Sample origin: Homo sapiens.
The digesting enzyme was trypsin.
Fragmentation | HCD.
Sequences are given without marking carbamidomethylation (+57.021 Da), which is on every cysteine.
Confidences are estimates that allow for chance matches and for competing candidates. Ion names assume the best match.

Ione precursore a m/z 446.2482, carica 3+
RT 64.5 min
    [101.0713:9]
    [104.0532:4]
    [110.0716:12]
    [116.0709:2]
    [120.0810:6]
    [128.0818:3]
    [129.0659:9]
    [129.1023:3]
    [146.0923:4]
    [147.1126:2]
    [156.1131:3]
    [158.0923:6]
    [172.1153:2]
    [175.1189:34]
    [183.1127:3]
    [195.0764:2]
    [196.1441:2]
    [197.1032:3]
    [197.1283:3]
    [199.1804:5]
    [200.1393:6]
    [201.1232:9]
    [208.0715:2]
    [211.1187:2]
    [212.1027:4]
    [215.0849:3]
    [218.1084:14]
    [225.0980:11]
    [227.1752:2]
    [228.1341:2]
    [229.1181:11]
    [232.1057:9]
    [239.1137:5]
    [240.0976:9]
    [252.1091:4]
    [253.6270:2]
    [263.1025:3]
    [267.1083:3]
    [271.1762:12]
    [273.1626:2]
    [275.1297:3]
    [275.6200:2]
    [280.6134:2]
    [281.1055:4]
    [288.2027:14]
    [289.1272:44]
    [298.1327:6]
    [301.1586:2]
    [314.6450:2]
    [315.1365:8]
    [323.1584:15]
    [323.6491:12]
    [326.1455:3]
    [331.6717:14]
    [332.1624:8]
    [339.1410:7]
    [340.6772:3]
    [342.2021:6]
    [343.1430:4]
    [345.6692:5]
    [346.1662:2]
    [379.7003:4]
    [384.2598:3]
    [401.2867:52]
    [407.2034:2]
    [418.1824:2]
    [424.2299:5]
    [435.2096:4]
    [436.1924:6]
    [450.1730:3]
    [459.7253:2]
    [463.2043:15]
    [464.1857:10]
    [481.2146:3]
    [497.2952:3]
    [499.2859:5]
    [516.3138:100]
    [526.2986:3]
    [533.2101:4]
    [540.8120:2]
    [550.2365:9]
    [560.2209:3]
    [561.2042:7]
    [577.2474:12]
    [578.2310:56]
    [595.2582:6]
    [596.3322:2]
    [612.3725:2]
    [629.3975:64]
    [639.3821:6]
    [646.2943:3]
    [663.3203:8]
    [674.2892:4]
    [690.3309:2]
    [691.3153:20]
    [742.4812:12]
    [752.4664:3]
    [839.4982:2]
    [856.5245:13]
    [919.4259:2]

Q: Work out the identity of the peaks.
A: y1+ +R = 175.1189 | y2+ +L = 288.2027 | y3+ +L = 401.2867 | y4+ +D = 516.3138 | y5+ +L = 629.3975 | y6+ +I = 742.4812 | y7+ +N = 856.5245 | y8++ +H = 497.2952 | y9++ +S = 540.8120 | b4+ = 481.2146 | b5+ +N = 595.2582 | b5++ = 298.1327 | y1-NH3+ = 158.0923 | y2-NH3+ = 271.1762 | y3-NH3+ = 384.2598 | y4-NH3+ = 499.2859 | y5-NH3+ = 612.3725 | y7-NH3+ = 839.4982 | y10-NH3++ = 596.3322 | b2-H2O+ = 239.1137 | b2-NH3+ = 240.0976 | b3-H2O+ = 326.1455 | b4-H2O+ = 463.2043 | b4-NH3+ = 464.1857 | b4-H2O++ = 232.1057 | b5-H2O+ = 577.2474 | b5-NH3+ = 578.2310 | b5-H2O++ = 289.1272 | b6-H2O+ = 690.3309 | b6-NH3+ = 691.3153 | b6-H2O++ = 345.6692 | b8-NH3+ = 919.4259 | b8-H2O++ = 459.7253 | a1+ = 101.0713 | int(SH-CO) = 197.1032 | int(IL-CO) = 199.1804 | int(NI-CO) = 200.1393 | int(LD-CO) = 201.1232 | int(SH) = 225.0980 | int(IL) = 227.1752 | int(NI) = 228.1341 | int(LD) = 229.1181 | int(HN) = 252.1091 | int(SHN) = 339.1410 | int(ILD) = 342.2021 | imm. H = 110.0716

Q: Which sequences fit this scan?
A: {"QQSHNILDLLR": "99%"}